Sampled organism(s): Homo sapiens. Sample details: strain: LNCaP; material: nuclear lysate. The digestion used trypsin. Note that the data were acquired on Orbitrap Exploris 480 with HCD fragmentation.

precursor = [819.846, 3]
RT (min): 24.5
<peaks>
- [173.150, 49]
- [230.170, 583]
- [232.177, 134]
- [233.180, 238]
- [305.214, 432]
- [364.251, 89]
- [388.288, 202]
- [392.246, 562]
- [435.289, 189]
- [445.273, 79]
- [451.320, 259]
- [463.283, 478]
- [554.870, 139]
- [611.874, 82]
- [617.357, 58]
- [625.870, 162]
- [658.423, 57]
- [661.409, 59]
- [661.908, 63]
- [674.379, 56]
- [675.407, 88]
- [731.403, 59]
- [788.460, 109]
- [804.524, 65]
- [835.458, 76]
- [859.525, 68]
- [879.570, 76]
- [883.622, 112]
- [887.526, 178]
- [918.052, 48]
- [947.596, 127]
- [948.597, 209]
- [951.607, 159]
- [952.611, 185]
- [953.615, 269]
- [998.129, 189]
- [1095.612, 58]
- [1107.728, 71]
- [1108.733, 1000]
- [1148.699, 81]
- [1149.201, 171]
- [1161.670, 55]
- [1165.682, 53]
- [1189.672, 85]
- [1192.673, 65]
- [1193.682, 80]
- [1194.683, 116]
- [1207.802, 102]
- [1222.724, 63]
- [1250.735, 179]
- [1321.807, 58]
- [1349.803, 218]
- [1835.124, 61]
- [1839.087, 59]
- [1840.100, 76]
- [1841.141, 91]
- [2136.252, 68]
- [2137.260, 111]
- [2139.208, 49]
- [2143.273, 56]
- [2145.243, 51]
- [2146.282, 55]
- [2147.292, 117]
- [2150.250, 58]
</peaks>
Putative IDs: {"[TMTpro]-SAPGGGSK[TMTpro]VPQK[TMTpro]K[TMTpro]": "confident, 99%"}
Chemical formula: C85[13C]28H193N21[15N]8O29; Theoretical neutral mass: 2456.5221 Da; Backbone bonds with an ion: 9 of 12
Assignments:
| m/z | ion |
|---|---|
| 305.214 | intact tag |
| 364.251 | a1 |
| 392.246 | b1 |
| 435.289 | a2 |
| 445.273 | b2-18 |
| 451.320 | y1 |
| 463.283 | b2 |
| 554.870 | y4(2+) |
| 617.357 | b4 |
| 625.870 | b8(2+) |
| 658.423 | int(PQK[TMTpro]) |
| 674.379 | b5 |
| 675.407 | b9(2+) |
| 731.403 | b6 |
| 788.460 | int(PGGGSK[TMTpro]) |
| 883.622 | y2 |
| 998.129 | y11(2+) |
| 1108.733 | y4 |
| 1207.802 | y5 |
| 1250.735 | b8 |
| 1321.807 | a9 |
| 1349.803 | b9 |